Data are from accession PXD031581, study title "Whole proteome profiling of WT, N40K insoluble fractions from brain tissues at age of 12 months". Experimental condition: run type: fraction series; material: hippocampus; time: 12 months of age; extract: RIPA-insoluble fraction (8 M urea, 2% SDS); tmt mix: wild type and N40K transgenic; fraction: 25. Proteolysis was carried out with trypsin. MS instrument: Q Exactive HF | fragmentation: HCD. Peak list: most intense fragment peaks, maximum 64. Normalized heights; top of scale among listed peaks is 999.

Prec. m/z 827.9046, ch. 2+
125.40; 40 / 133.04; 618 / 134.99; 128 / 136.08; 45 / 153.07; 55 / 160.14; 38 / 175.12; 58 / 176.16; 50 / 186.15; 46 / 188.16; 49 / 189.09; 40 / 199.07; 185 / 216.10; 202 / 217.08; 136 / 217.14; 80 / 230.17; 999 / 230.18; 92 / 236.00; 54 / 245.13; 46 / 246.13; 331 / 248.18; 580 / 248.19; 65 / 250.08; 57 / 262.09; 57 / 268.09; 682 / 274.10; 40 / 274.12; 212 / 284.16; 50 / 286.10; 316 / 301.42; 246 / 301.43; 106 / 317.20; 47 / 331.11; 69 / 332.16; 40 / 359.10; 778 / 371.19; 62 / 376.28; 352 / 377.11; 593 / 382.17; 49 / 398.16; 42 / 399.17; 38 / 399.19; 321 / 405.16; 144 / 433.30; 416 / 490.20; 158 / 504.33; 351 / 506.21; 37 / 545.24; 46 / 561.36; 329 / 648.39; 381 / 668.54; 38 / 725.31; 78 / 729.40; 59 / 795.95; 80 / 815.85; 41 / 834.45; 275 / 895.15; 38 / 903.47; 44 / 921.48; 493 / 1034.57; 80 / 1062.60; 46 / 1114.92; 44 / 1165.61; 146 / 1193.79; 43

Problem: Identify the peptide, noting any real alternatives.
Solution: DTC(+57.02)IMISGESGAGK(+229.16), probability 0.99

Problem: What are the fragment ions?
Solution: 230.17 tag ion | 359.10 b3-18 | 133.04 imm C(cam) | 377.11 b3 | 921.48 y8 | 433.30 y2 | 648.39 y5 | 376.28 y1 | 504.33 y3 | 246.13 int C(+57.02)I-28 | 561.36 y4 | 834.45 y7 | 274.12 int C(+57.02)I | 216.10 int SGA | 199.07 b2-18 | 490.20 b4 | 1165.61 y10 | 405.16 int C(+57.02)IM | 217.08 b2 | 217.14 int IM-28 | 1034.57 y9 | 262.09 int TC(+57.02) | 245.13 int IM | 903.47 y8-18 | 189.09 a2 | 274.10 int SGE | 332.16 int MIS | 506.21 int TC(+57.02)IM